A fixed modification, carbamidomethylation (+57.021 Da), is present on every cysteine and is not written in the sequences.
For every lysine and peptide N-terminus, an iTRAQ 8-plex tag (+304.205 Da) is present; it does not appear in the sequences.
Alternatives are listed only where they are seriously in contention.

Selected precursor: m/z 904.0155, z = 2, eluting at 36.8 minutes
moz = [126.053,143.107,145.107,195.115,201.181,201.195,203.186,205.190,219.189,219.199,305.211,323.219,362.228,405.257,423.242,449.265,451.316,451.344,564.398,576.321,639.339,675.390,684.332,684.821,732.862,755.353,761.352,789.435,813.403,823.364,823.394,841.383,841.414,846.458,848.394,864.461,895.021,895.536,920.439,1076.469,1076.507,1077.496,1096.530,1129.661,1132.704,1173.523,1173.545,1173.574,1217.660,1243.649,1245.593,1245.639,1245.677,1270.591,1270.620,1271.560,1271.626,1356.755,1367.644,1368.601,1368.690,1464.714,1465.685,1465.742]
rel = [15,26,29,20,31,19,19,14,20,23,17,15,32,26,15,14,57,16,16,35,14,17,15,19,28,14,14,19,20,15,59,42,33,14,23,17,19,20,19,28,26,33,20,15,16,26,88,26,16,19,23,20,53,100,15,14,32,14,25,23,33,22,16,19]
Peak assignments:
451.316,y1+
362.228,b1+
895.021,prec-H2O++
1243.649,b10+
864.461,b7+
305.211,cleaved tag
564.398,y2+
1129.661,y7+
846.458,b7-H2O+
Suggested sequence: GTGGTSVMTFLK
Confidence in the match: good, 90%
Modified residues: only the fixed ones
Chemical formula: C66[13C]14H135N19[15N]2O23S
Calculated mass: 1806.0171 Da
Mass error: -0.3 ppm
Explained intensity: 13%
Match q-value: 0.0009
Species: Felis catus
Observed mass: 1806.016 Da
Order not fixed by the main ion series: T2-T5, S6-V7, M8-F10

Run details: Source species: Felis catus. Recorded for this sample: time: 7 days post-infection. The proteins had been digested by trypsin. Measured on TripleTOF 5600.